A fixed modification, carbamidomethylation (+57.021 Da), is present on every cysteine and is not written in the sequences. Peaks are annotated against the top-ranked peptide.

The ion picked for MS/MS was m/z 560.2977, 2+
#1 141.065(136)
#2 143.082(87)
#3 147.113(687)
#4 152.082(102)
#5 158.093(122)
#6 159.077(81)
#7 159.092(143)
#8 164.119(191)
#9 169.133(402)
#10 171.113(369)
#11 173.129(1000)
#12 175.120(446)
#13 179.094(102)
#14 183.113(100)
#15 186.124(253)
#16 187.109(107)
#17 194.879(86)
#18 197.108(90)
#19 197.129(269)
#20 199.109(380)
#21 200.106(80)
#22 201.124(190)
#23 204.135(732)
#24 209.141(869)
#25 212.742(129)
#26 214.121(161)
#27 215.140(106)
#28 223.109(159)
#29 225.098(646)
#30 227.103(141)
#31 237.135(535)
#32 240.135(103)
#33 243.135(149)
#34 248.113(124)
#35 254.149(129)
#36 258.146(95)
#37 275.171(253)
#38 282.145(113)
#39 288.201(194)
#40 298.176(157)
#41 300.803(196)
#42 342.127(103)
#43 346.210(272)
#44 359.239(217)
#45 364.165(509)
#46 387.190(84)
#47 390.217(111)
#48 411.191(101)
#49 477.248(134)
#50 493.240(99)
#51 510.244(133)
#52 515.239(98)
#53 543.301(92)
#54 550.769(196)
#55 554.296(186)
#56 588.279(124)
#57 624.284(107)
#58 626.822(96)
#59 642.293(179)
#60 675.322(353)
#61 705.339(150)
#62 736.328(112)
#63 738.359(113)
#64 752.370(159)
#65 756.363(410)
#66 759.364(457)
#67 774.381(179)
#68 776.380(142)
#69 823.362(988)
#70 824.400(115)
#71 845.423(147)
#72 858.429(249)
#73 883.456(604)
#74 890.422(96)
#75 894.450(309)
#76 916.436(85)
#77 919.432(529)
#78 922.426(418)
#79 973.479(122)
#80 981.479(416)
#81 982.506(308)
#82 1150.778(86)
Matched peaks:
147.113	y1
186.124	y2-18
187.109	y2-17
204.135	y2
209.141	a2
237.135	b2
258.146	y3-17
275.171	y3
346.210	y4
675.322	b7
774.381	b8
845.423	b9
883.456	y10
973.479	b11
ID: HVGD[Dehydrated]LGNVAAGK
Confidence: fairly confident
Mods: dehydration on D4
Cleavages seen: 6 of 11
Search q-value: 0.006
Measured neutral mass: 1118.581 Da

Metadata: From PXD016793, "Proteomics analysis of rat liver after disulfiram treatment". Sample organism: Rattus norvegicus. Liver homogenized in sodium deoxycholate buffer, reduced/alkylated (TCEP, chloroacetamide), trypsin digested, SDB-RPS StageTip cleanup; nanoLC C18 120 min gradient, Q Exactive HF-X DDA top20 HCD positive mode; MaxQuant LFQ. The sample: strain: Sprague-Dawley; material: liver; treatment: disulfiram; dose: 100 mg/kg body weight; medium: standard diet; time: 12 weeks. Digestion of the proteins employed trypsin. The method of fragmentation was HCD.